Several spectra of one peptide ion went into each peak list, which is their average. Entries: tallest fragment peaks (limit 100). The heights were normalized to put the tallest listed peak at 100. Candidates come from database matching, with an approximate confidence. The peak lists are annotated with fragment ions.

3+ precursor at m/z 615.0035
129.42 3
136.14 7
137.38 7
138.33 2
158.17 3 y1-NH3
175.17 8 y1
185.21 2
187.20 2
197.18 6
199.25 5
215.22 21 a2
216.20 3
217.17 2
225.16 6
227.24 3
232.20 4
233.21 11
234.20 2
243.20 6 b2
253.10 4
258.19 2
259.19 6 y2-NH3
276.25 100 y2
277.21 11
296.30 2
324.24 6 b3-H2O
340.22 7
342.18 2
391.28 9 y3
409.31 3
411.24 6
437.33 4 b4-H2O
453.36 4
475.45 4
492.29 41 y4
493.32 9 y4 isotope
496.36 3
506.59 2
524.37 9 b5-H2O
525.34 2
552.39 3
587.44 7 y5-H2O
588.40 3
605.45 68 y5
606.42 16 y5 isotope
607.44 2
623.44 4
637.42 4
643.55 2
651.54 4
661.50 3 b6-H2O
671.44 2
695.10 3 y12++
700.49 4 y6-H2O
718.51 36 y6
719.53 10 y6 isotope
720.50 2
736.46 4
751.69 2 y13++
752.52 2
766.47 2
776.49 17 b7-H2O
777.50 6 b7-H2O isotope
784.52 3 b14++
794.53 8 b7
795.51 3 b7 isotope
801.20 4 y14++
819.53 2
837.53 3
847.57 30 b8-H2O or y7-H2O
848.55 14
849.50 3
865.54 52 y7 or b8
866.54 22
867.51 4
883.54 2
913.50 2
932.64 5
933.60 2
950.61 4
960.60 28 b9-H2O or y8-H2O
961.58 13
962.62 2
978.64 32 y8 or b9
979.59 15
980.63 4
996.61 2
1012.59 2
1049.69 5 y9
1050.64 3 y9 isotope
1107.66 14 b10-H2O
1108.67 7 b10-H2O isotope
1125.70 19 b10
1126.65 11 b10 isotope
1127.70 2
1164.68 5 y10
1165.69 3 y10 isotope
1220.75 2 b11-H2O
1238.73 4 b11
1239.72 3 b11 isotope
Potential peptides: {"ELVLSHDAIFLLTDTR": "99%"}
Formula: C83H135N21O26 | Bond coverage: 11 of 15 | Order not fixed by the main ion series: E1-L2, S5-H6, A8-F10

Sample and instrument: Source species: Zea mays. The peptide ions were fragmented by HCD. The fragment scans are low resolution (about ±0.5 m/z).